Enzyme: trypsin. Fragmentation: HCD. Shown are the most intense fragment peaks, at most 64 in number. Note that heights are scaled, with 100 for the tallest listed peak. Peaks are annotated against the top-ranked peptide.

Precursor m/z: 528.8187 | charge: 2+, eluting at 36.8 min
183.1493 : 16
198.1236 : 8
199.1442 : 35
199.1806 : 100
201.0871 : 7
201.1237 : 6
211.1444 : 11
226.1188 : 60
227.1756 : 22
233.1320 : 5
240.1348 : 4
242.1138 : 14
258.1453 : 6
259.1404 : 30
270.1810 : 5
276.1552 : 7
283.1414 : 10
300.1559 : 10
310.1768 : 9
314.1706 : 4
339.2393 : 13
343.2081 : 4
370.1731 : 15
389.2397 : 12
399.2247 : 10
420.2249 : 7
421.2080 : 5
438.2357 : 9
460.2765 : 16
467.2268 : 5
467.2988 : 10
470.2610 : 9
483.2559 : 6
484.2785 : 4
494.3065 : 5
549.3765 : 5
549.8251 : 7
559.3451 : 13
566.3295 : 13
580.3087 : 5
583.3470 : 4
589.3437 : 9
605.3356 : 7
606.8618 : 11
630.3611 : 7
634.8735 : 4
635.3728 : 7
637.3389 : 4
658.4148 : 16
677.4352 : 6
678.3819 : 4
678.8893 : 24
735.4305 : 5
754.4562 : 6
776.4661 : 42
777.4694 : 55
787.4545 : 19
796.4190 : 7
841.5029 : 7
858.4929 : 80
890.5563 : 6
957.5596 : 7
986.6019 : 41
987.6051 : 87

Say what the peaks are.
y2 +EK at 276.1552 | y3 +L at 389.2397 | y4 +A at 460.2765 | y5 +V at 559.3451 | y6 +V at 658.4148 | y7 +E at 787.4545 | y8 +A at 858.4929 | y9 +V at 957.5596 | b2 +VV at 199.1442 | b3 +A at 270.1810 | b4 +E at 399.2247 | y2-18 at 258.1453 | internal VAE at 300.1559 | internal ALE at 314.1706

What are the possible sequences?
VVAEVVALEK - 0.99
Probable second peptide in the scan: IISGPQPLPLKQYK (3+), giving b2 at 227.1756 | y2 at 310.1768 | y3 at 438.2357 | y4 at 566.3295 | y6 at 776.4661 | y8 at 986.6019